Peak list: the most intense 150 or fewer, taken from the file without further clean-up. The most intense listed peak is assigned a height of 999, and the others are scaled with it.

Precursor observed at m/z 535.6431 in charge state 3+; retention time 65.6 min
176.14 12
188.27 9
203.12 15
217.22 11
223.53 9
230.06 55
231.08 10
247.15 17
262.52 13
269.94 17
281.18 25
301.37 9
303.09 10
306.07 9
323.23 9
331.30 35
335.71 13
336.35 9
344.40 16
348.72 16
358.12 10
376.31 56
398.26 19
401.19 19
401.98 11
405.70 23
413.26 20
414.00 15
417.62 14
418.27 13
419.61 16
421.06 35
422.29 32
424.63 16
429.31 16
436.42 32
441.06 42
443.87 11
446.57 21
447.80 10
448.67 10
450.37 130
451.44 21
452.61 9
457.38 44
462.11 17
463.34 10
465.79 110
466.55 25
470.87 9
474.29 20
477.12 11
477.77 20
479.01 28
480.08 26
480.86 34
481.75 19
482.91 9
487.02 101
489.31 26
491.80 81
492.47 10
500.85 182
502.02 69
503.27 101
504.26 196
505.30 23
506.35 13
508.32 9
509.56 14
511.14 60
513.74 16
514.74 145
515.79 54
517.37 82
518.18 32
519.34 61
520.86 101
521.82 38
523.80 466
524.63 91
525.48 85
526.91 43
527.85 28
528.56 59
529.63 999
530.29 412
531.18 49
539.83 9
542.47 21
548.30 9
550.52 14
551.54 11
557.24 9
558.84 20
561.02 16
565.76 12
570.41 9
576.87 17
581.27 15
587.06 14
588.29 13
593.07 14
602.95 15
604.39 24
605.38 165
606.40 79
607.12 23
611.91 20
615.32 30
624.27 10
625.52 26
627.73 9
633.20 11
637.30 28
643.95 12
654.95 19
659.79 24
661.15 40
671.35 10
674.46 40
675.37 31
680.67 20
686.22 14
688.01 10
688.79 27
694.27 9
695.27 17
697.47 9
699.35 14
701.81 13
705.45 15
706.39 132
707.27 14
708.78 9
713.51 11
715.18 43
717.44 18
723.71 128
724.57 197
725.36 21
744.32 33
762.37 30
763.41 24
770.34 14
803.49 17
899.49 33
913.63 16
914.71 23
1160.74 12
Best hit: (tmt)-QVFGTHTTQK(tmt) (confident)
Modifications: a TMT 6/10/11-plex tag on the N-terminus and a TMT 6/10/11-plex tag on K10
Precursor error: -0.8 ppm
Backbone bonds with an ion: 7 of 9
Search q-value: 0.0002
Source protein: Kinesin-like protein KIF23 (KIF23, Q02241)
Location: 77-86
Protein's organism: Homo sapiens
Explained peaks:
parent-18(3+)	529.63
y(2)	504.26
b(7)(2+)	500.85
y(3)	605.38
y(4)	706.39
b(6)(2+)	450.37
b(7)-18(2+)	491.80
y(3) iso1	606.40
y(1)	376.31
b(2)	457.38
b(6)	899.49
b(5)	762.37
b(3)	604.39
y(2) iso1	505.30
y(4) iso1	707.27

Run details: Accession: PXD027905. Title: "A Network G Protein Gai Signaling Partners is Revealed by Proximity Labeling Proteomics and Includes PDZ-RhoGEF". Sample origin: Homo sapiens. enzyme=trypsin. Spectra from Orbitrap Fusion, fragmentation method CID. Fragment tolerance: 0.5 m/z.